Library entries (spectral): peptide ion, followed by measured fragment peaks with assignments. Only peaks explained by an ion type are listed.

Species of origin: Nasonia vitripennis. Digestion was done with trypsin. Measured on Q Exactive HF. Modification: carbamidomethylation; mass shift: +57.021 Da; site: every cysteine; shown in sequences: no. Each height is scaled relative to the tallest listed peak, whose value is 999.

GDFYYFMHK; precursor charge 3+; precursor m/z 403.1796
m/z = 888.409 y = 72 ion = y6
m/z = 725.343 y = 273 ion = y5
m/z = 562.280 y = 189 ion = y4
m/z = 444.708 y = 60 ion = y6 2+
m/z = 415.213 y = 101 ion = y3
m/z = 363.176 y = 50 ion = y5 2+
m/z = 311.138 y = 83 ion = int(FY)
m/z = 284.174 y = 190 ion = y2
m/z = 283.144 y = 358 ion = int(FY-CO)
m/z = 269.106 y = 73 ion = int(MH)
m/z = 266.161 y = 104 ion = y2-H2O
m/z = 173.056 y = 154 ion = b2
m/z = 147.113 y = 123 ion = y1
m/z = 145.061 y = 149 ion = a2
m/z = 136.076 y = 775 ion = Imm-Y
m/z = 130.086 y = 60 ion = y1-NH3
m/z = 129.102 y = 141 ion = y1-H2O
m/z = 120.081 y = 999 ion = Imm-F
m/z = 110.072 y = 170 ion = Imm-H
m/z = 88.040 y = 37 ion = Imm-D
m/z = 84.081 y = 136 ion = Imm-K-NH3
Confidence: 99%

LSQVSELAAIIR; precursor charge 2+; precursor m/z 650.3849
m/z = 971.588 y = 437 ion = y9
m/z = 872.519 y = 999 ion = y8
m/z = 785.491 y = 190 ion = y7
m/z = 656.445 y = 227 ion = y6
m/z = 543.360 y = 246 ion = y5
m/z = 541.323 y = 139 ion = y10-H2O 2+
m/z = 472.323 y = 156 ion = y4
m/z = 401.285 y = 124 ion = y3
m/z = 329.181 y = 205 ion = b3
m/z = 311.171 y = 253 ion = b3-H2O
m/z = 288.202 y = 159 ion = y2
m/z = 201.123 y = 115 ion = b2
m/z = 175.119 y = 389 ion = y1
m/z = 173.128 y = 112 ion = a2
m/z = 102.055 y = 102 ion = Imm-E
m/z = 101.071 y = 447 ion = Imm-Q
Confidence: 99%

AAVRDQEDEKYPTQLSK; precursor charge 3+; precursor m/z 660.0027
m/z = 1142.532 y = 97 ion = b10
m/z = 1014.443 y = 558 ion = b9
m/z = 885.405 y = 660 ion = b8
m/z = 836.450 y = 418 ion = y7
m/z = 770.379 y = 87 ion = b7
m/z = 673.387 y = 999 ion = y6
m/z = 654.328 y = 167 ion = parent-NH3 3+
m/z = 653.304 y = 271 ion = b11 2+
m/z = 644.298 y = 76 ion = b11-H2O 2+
m/z = 576.336 y = 76 ion = y5
m/z = 234.144 y = 177 ion = y2
m/z = 147.112 y = 248 ion = y1
m/z = 136.075 y = 221 ion = Imm-Y
Confidence: 99%

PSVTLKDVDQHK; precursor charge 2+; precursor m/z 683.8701
m/z = 1083.576 y = 526 ion = b10
m/z = 955.502 y = 227 ion = b9
m/z = 869.445 y = 351 ion = y7
m/z = 741.347 y = 367 ion = y6
m/z = 723.348 y = 118 ion = y6-H2O
m/z = 675.352 y = 289 ion = parent-NH3 2+
m/z = 674.859 y = 310 ion = parent-H2O 2+
m/z = 635.340 y = 200 ion = y11 2+
m/z = 626.324 y = 106 ion = y5
m/z = 591.820 y = 186 ion = y10 2+
m/z = 412.229 y = 195 ion = y3
m/z = 395.204 y = 105 ion = y3-NH3
m/z = 385.208 y = 115 ion = b4
m/z = 367.196 y = 212 ion = b4-H2O
m/z = 266.152 y = 275 ion = b3-H2O
m/z = 185.092 y = 378 ion = b2
m/z = 167.081 y = 243 ion = b2-H2O
m/z = 147.113 y = 365 ion = y1
m/z = 129.102 y = 999 ion = y1-H2O
m/z = 110.071 y = 576 ion = Imm-H
Confidence: 99%

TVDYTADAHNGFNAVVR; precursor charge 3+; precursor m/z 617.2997
m/z = 1270.631 y = 43 ion = y12
m/z = 1199.584 y = 65 ion = y11
m/z = 1084.562 y = 65 ion = y10
m/z = 1013.522 y = 161 ion = y9
m/z = 876.466 y = 254 ion = y8
m/z = 825.385 y = 310 ion = y15 2+
m/z = 816.876 y = 115 ion = y15-NH3 2+
m/z = 816.385 y = 57 ion = y15-H2O 2+
m/z = 767.871 y = 82 ion = y14 2+
m/z = 762.425 y = 159 ion = y7
m/z = 686.342 y = 169 ion = y13 2+
m/z = 677.831 y = 46 ion = y13-NH3 2+
m/z = 635.820 y = 81 ion = y12 2+
m/z = 600.298 y = 90 ion = y11 2+
m/z = 542.783 y = 71 ion = y10 2+
m/z = 507.268 y = 107 ion = y9 2+
m/z = 380.142 y = 53 ion = int(DYT)
m/z = 362.133 y = 45 ion = int(DYT-H2O)
m/z = 316.150 y = 91 ion = b3
m/z = 288.118 y = 42 ion = int(TAD)
m/z = 279.096 y = 54 ion = int(DY)
m/z = 251.102 y = 105 ion = int(DY-CO)
m/z = 201.123 y = 213 ion = b2
m/z = 175.119 y = 125 ion = y1
m/z = 173.128 y = 999 ion = a2
m/z = 173.093 y = 56 ion = int(TA)
m/z = 136.075 y = 158 ion = Imm-Y
Confidence: 99%

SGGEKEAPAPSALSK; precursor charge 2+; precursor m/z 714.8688
m/z = 1082.516 y = 105 ion = b12
m/z = 970.517 y = 330 ion = y10
m/z = 841.475 y = 372 ion = y9
m/z = 827.391 y = 408 ion = b9
m/z = 770.441 y = 955 ion = y8
m/z = 706.357 y = 438 ion = parent-NH3 2+
m/z = 705.863 y = 307 ion = parent-H2O 2+
m/z = 659.297 y = 526 ion = b7
m/z = 655.375 y = 99 ion = y7-H2O
m/z = 602.349 y = 367 ion = y6
m/z = 588.260 y = 161 ion = b6
m/z = 570.250 y = 147 ion = b6-H2O
m/z = 347.227 y = 101 ion = y3
m/z = 331.124 y = 146 ion = b4
m/z = 240.132 y = 116 ion = int(APA)
m/z = 234.144 y = 454 ion = y2
m/z = 216.134 y = 91 ion = y2-H2O
m/z = 147.112 y = 300 ion = y1
m/z = 129.102 y = 999 ion = y1-H2O
Confidence: 99%